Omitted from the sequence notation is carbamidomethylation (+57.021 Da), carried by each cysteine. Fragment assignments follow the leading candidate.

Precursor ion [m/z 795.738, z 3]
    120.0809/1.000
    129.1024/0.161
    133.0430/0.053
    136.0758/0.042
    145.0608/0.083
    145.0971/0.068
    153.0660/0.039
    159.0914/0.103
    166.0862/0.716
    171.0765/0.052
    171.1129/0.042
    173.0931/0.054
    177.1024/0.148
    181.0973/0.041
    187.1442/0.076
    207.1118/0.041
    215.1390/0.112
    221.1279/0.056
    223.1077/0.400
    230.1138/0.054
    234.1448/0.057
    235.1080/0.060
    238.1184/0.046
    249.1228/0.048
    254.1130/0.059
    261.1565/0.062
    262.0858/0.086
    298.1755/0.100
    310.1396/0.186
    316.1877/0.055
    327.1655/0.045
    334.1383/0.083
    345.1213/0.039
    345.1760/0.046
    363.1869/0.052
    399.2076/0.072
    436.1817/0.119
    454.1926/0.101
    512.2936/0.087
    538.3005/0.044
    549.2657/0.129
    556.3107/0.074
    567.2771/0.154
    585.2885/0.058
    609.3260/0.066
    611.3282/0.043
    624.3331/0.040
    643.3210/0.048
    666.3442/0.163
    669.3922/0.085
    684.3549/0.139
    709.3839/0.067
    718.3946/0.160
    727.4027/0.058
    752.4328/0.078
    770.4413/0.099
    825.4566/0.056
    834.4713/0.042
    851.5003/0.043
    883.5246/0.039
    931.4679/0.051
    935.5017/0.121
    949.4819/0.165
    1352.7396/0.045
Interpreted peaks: y1 +F at 166.09 | y2 +G at 223.11 | y3 +S at 310.14 | b6 at 585.29 | b7 +V at 684.35 | b13 at 1352.74 | b14^2 +T at 727.40 | b16^2 +LT at 834.47 | b5-H2O at 454.19 | b6-H2O at 567.28 | b7-H2O at 666.34 | b12-H2O^2 at 611.33 | b14-H2O^2 at 718.39 | b16-H2O^2 at 825.46 | SG internal at 145.06 | TL-CO internal at 187.14 | FS-CO internal at 207.11 | TL internal at 215.14 | TF-CO internal at 221.13 | TQ internal at 230.11 | FS internal at 235.11 | TF internal at 249.12 | TC internal at 262.09 | TLT-H2O internal at 298.18 | TLT internal at 316.19 | PTQ internal at 327.17 | Imm-F at 120.08 | Imm-C(cam) at 133.04
Candidate: ESGPTLVKPTQTLTLTCTFSGF (0.90)
Molecular formula: C106H169N25O35S
Calculated mass: 2384.1934 Da
Share of listed intensity explained: 61%
Protein's organism: Homo sapiens
Specificity: one end was not made by the enzyme

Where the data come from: In terms of species, the sample is from Homo sapiens. Sample conditions: material: serum; clinical group: HLA-conferred type 1 diabetes risk; time: time of delivery. Peptides were generated by digestion with trypsin. Mass spectrometer Q Exactive HF, fragmentation HCD.